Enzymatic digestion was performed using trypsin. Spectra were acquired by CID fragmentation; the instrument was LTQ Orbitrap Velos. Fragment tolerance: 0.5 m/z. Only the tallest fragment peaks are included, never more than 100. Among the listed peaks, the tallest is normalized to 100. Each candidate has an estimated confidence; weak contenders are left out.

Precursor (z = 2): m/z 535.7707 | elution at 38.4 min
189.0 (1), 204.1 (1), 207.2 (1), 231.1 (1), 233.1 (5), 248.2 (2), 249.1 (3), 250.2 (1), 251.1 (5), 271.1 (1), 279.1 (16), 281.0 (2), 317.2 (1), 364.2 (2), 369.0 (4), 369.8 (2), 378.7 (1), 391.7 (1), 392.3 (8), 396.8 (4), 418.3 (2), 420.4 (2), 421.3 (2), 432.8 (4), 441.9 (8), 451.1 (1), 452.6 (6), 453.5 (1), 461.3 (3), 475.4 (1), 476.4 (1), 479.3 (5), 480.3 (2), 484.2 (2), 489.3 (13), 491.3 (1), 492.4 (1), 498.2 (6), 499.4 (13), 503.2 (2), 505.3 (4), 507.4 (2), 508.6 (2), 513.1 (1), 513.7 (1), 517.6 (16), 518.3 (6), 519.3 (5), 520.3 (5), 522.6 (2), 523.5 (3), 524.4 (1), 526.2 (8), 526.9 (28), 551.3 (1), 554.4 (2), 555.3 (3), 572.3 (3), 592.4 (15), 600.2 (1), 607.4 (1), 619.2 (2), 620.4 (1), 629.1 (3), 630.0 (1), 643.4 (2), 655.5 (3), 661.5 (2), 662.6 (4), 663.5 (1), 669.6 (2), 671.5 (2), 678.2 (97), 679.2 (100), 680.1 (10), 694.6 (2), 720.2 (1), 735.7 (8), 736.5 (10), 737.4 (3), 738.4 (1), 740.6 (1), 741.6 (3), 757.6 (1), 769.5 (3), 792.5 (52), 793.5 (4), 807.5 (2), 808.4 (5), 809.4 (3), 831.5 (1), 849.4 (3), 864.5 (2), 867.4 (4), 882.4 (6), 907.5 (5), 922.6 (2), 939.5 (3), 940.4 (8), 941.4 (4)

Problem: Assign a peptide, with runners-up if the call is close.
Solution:
#1 YDISSSTLGK	99%

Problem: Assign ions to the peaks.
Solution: 505.3 [y5], 592.4 [y6], 679.2 [y7], 792.5 [y8], 396.8 [y8++], 907.5 [y9], 279.1 [b2], 392.3 [b3], 479.3 [b4], 867.4 [b8], 461.3 [b4-H2O], 849.4 [b8-H2O], 251.1 [a2], 526.9 [precursor-H2O++], 480.3 [b4 isotope], 680.1 [y7 isotope], 793.5 [y8 isotope]

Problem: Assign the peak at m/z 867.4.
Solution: m/z 867.4 is due to b8, that is, the first 8 residues (YDISSSTL), charge 1+.

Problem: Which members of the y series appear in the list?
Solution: y5, y6, y7, y8 and y9.